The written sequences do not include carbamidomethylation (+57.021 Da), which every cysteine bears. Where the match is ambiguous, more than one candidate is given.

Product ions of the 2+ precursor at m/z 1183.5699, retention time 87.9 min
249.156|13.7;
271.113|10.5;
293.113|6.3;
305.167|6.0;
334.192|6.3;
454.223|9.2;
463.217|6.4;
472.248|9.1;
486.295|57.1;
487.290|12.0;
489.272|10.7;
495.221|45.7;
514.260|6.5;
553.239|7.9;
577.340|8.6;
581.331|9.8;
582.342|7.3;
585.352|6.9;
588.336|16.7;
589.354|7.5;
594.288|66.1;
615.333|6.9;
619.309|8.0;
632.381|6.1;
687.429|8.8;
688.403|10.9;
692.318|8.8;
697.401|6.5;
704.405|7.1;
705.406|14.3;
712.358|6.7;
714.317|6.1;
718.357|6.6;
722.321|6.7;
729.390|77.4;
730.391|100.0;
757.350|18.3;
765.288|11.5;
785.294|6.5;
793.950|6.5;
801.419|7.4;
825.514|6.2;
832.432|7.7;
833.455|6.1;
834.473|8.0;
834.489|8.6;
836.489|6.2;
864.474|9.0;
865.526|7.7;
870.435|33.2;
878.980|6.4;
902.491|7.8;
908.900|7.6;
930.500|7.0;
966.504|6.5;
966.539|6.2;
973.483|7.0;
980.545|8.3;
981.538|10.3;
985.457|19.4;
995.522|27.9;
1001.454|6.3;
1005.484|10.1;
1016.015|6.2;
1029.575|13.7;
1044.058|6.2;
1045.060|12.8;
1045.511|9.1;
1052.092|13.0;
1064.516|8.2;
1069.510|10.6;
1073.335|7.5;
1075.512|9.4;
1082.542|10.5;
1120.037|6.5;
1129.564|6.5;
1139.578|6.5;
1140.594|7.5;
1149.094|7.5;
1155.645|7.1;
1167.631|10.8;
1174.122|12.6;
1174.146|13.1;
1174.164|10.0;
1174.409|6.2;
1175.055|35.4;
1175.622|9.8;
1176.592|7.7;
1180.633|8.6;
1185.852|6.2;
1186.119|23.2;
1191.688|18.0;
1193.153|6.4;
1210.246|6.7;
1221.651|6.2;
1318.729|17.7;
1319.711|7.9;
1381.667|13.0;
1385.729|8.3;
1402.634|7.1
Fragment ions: 472.248 is y4-NH3, 489.272 is y4, 495.221 is b4, 588.336 is y5, 594.288 is b5, 757.350 is b6, 834.489 is y7, 870.435 is b7, 985.457 is b8, 1069.510 is y18(2+), 1175.055 is parent-NH3(2+), 1381.667 is y12
ID: DIEHVYLDGNNMMFVVNSLR (0.90)
Calculated mass: 2365.1195 Da
Error: +2.4 ppm
Intensity explained: 23%
Bond coverage: 9 of 19
Precursor neutral mass: 2365.125 Da
Order not shown by the fragments: D1-I2, E3-H4, G9-M13, F14-V15, N17-R20

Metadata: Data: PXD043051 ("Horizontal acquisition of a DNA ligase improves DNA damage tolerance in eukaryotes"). Taxonomy: Adineta vaga. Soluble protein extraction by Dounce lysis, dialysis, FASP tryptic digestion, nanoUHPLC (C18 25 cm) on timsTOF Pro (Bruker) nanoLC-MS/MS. Recorded for this sample: material: whole animal soluble protein extract. Proteins were digested with trypsin. MS used: timsTOF Pro.